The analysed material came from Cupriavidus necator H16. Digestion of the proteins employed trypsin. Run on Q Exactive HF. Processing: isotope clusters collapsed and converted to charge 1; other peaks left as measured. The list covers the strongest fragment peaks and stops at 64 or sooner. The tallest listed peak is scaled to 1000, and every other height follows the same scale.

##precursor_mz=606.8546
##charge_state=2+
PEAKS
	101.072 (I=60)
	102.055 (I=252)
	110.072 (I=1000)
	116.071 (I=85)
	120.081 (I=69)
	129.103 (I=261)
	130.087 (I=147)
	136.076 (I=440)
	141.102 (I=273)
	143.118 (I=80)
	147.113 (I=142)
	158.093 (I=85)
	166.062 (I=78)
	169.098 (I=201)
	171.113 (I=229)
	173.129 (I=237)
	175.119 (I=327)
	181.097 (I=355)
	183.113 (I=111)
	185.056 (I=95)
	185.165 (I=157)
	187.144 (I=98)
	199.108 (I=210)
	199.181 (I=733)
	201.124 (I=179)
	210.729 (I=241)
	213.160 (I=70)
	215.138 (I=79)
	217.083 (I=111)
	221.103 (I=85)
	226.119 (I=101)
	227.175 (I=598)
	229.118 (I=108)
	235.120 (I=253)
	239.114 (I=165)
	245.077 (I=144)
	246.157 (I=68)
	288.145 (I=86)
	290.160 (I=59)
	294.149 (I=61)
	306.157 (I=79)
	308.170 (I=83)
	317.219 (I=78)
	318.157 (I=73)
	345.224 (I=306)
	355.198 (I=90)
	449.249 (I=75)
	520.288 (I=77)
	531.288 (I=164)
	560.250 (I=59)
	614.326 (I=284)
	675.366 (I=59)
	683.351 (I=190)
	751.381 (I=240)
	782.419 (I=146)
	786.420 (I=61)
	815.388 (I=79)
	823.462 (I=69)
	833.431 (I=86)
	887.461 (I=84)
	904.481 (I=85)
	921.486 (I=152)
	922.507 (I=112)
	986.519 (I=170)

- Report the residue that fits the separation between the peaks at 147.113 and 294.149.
  The interval measures 147.036 and matches methionine (M) with oxidation, residue mass 147.035.

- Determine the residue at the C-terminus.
  K = lysine.

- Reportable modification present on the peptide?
  Yes, oxidation on M9.

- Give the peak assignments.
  {"y(1)+ +K": 147.113, "y(2)+ +M[+15.9949]": 294.149, "y(4)+ +HE": 560.250, "y(6)+ +LL": 786.420, "y(7)+ +T": 887.461, "b(2)+ +IL": 227.175, "y(1)-H2O+": 129.103, "y(1)-NH3+": 130.087, "y(7)-CH4SO+": 823.462, "a(2)+": 199.181, "imm E": 102.055, "imm H": 110.072}

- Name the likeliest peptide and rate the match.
  ILVTLLHEM[+15.9949]K
Confidence in the match: 0.99
Runners-up: none